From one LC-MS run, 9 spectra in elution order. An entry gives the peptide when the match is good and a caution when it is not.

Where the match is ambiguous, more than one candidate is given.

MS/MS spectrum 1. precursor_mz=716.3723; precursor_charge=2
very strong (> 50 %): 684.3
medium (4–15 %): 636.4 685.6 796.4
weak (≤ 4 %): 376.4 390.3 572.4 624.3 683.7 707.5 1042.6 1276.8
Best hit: (tmt)-C(cam)YAGDLM(ox)K(tmt)
Match probability: 0.90
Peaks accounted for:
376.4,y1
390.3,b1
624.3,b3
636.4,y3
707.5,precursor-H2O++
796.4,b5
1042.6,y7

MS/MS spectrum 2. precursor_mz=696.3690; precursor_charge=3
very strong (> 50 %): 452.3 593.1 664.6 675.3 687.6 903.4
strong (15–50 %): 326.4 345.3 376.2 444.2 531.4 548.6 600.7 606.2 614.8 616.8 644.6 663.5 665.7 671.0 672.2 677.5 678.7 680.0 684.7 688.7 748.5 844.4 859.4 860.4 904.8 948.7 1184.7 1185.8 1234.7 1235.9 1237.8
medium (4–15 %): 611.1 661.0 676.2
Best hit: (tmt)-EAAGTAEPEVPEAETK(tmt)
Match probability: 0.90
Peaks accounted for:
376.2,y1
452.3,y6++
593.1,b10++
614.8,y9++
859.4,b7
903.4,y6
1184.7,b10

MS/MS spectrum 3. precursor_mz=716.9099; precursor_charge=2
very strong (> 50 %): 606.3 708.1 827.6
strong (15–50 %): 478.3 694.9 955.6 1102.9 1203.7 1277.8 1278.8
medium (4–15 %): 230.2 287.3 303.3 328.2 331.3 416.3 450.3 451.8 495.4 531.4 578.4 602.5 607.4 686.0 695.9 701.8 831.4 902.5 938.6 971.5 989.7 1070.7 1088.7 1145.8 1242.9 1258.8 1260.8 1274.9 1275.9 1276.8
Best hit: (tmt)-TFQPQASVGLR
Match probability: 0.99
Peaks accounted for:
303.3,a1
328.2,y3-NH3
331.3,b1
450.3,a2
478.3,b2
531.4,y5
578.4,a3
602.5,y6
606.3,b3
607.4,b3 13C
708.1,precursor-H2O++
827.6,y8
831.4,b5
902.5,b6
938.6,y9-NH3
955.6,y9
971.5,b7-H2O
989.7,b7
1070.7,b8-H2O
1088.7,b8
1102.9,y10
1145.8,b9
1258.8,b10

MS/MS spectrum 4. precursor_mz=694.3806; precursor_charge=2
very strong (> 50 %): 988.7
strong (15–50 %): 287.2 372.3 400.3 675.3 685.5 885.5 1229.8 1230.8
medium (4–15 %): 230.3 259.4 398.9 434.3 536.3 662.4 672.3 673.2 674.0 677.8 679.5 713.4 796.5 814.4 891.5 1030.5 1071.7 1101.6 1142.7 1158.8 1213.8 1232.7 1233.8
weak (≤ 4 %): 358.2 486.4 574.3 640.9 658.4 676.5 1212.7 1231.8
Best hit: (tmt)-GLPSETAWAAR
Match probability: 0.99
Peaks accounted for:
259.4,a1
287.2,b1
372.3,a2
400.3,b2
574.3,y5
658.4,y6-NH3
675.3,y6
676.5,y6 13C
685.5,precursor-H2O++
713.4,b5
796.5,b6-H2O
814.4,b6
885.5,b7
891.5,y8
988.7,y9
1071.7,b8
1101.6,y10
1142.7,b9
1213.8,b10

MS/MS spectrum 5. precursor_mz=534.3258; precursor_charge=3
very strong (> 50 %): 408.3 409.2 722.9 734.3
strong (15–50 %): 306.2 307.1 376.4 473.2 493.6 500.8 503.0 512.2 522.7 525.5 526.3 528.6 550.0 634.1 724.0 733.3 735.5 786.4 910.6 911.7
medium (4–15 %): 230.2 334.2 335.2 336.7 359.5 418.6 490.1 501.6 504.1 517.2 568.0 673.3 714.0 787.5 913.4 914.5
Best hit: (tmt)-K(tmt)LDLGLPAC(cam)R
Match probability: 0.99
Peaks accounted for:
408.3,b3++
493.6,b5++
503.0,y4
504.1,y4 13C
528.6,precursor-H2O+++
550.0,b6++
634.1,b8++
673.3,y6
714.0,b9++
786.4,y7
910.6,b4-H2O

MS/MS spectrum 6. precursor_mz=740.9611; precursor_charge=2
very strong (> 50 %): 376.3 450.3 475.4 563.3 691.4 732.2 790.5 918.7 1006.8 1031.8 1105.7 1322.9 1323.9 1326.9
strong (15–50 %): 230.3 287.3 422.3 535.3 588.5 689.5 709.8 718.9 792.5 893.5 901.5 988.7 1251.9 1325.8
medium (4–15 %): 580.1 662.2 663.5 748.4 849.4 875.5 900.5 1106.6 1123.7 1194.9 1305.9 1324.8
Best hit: (tmt)-GYLQTTLVK(tmt)
Match probability: 0.99
Peaks accounted for:
287.3,b1
376.3,y1
422.3,a2
450.3,b2
475.4,y2
535.3,a3
563.3,b3
588.5,y3
663.5,a4
689.5,y4
691.4,b4
732.2,precursor-H2O++
790.5,y5
792.5,b5
875.5,b6-H2O
893.5,b6
900.5,y6-H2O
901.5,y6-NH3
918.7,y6
988.7,b7-H2O
1031.8,y7
1105.7,b8
1106.6,b8 13C
1194.9,y8

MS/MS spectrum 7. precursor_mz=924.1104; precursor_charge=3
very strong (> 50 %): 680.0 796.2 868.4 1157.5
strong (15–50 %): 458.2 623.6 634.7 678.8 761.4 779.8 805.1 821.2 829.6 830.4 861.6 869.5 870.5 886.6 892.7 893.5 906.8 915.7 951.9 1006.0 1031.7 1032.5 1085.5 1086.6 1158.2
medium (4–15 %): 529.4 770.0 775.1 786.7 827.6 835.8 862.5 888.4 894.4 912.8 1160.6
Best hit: (tmt)-VNNAQDTIC(cam)IYSMYPQNAPADR
Match probability: 0.60
Peaks accounted for:
458.2,y4
529.4,y5 or a3
680.0,b10++
761.4,b11++
796.2,b12-H2O++
805.1,b12++
861.6,b13-H2O++
868.4,y8
869.5,y8 13C
951.9,b14++
1031.7,y9
1085.5,b8
1157.5,b18++

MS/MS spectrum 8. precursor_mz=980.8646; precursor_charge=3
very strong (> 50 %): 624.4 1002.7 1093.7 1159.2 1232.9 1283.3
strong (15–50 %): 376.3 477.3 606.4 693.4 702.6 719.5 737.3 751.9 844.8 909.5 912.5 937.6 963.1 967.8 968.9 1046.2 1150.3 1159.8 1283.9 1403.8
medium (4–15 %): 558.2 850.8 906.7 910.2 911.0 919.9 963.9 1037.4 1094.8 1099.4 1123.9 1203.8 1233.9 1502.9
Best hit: (tmt)-ITNPEQYQSIVDAEWSIIFTK(tmt)
Match probability: 0.99
Peaks accounted for:
376.3,y1
477.3,y2
558.2,b3
606.4,y3-H2O
624.4,y3
693.4,b10-H2O++
702.6,b10++
719.5,y4-H2O or y10++
737.3,y4
751.9,b11++
844.8,b13++
909.5,b14++
912.5,b6
937.6,y6
1002.7,b15++
1046.2,b16++
1093.7,b17-H2O++
1123.9,y7
1150.3,b18-H2O++
1159.2,b18++
1203.8,b8
1232.9,b19++
1283.3,b20++
1403.8,b10
1502.9,b11

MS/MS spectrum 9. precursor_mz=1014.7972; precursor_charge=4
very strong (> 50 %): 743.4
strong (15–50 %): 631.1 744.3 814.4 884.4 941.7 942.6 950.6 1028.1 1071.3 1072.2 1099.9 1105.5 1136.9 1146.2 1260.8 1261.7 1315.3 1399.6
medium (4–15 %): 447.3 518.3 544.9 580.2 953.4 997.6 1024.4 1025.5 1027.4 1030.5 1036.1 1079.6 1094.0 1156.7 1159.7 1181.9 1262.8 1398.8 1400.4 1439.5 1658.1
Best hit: (tmt)-EDLLLQFATPAPTATTSTAMPSVEDLIAQAPGAAAK(tmt)
Match probability: 0.90
Peaks accounted for:
447.3,y2
518.3,y3
544.9,b7++
631.1,b9++
743.4,y6
744.3,y6 13C
814.4,y7
884.4,y16++
941.7,b6
942.6,y8
950.6,b16++
1071.3,b19-H2O++
1159.7,b8
1260.8,b9
1261.7,b9 13C
1398.8,y27++

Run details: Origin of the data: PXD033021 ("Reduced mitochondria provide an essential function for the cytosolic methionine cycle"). Sample: Paratrimastix pyriformis. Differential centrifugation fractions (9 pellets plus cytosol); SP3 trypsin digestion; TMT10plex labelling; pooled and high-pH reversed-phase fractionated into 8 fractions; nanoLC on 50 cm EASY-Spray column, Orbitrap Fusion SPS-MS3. The sample: material: cells; tmt channels: differential centrifugation subcellular fractions (LOPIT). The sample was digested using trypsin. These are CID spectra acquired on Orbitrap Fusion. Fragment m/z values are accurate only to about 0.5.